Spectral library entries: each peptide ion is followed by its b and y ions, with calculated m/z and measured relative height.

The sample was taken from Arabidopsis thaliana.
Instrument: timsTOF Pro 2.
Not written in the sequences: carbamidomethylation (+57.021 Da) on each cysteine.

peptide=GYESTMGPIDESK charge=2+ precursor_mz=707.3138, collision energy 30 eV
350.135; 700 "b3"
363.187; 860 "y3"
437.167; 360 "b4"
538.214; 127 "b5"
669.255; 533 "b6"
688.351; 773 "y6"
726.276; 894 "b7"
745.373; 1000 "y7"
876.413; 580 "y8"
977.461; 493 "y9"
1064.493; 646 "y10"
1193.535; 260 "y11"

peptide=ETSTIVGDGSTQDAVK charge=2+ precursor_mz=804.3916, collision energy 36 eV
231.098; 1000 "b2"
419.177; 623 "b4"
432.245; 389 "y4"
532.261; 521 "b5"
560.304; 587 "y5"
631.330; 856 "b6"
661.352; 449 "y6"
748.384; 551 "y7"
805.405; 671 "y8"
920.432; 389 "y9"
947.432; 401 "b10"
977.453; 461 "y10"
1076.522; 557 "y11"
1189.606; 455 "y12"
1290.654; 341 "y13"
1377.686; 240 "y14"

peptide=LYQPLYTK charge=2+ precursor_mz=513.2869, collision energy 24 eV
277.155; 186 "b2"
405.213; 221 "b3"
411.224; 265 "y3"
524.308; 316 "y4"
621.361; 1000 "y5"
749.419; 953 "y6"
912.483; 316 "y7"

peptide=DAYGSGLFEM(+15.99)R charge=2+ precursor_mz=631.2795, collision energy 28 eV
407.156; 550 "b4"
451.197; 806 "y3"
598.265; 1000 "y4"
664.294; 791 "b7"
711.349; 659 "y5"
768.371; 853 "y6"
855.403; 450 "y7"
912.424; 674 "y8"

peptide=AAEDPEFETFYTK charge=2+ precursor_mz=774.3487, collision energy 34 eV
387.151; 55 "b4"
411.224; 445 "y3"
613.246; 402 "b6"
659.340; 591 "y5"
760.315; 665 "b7"
788.383; 408 "y6"
935.451; 518 "y7"
1064.494; 146 "y8"
1161.546; 1000 "y9"
1276.573; 671 "y10"
1405.616; 262 "y11"

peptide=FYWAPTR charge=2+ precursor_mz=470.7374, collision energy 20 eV
311.139; 776 "b2"
373.219; 795 "y3"
444.257; 242 "y4"
497.218; 522 "b3"
568.255; 621 "b4"
630.336; 1000 "y5"
793.399; 776 "y6"

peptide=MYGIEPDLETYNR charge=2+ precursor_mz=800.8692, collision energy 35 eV
352.133; 540 "b3"
594.259; 130 "b5"
682.315; 748 "y5"
795.400; 798 "y6"
1007.479; 1000 "y8"
1136.522; 619 "y9"
1306.627; 403 "y11"

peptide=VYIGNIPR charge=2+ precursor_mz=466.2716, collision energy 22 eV
272.172; 672 "y2"
376.223; 600 "b3"
499.299; 622 "y4"
556.320; 1000 "y5"
669.404; 767 "y6"
832.468; 367 "y7"

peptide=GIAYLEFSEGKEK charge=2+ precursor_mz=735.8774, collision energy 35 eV
242.150; 1000 "b3"
405.213; 426 "b4"
590.314; 645 "y5"
647.340; 555 "b6"
677.346; 316 "y6"
824.415; 568 "y7"
881.440; 361 "b8"
953.457; 252 "y8"
1066.542; 548 "y9"
1229.605; 503 "y10"
1300.642; 600 "y11"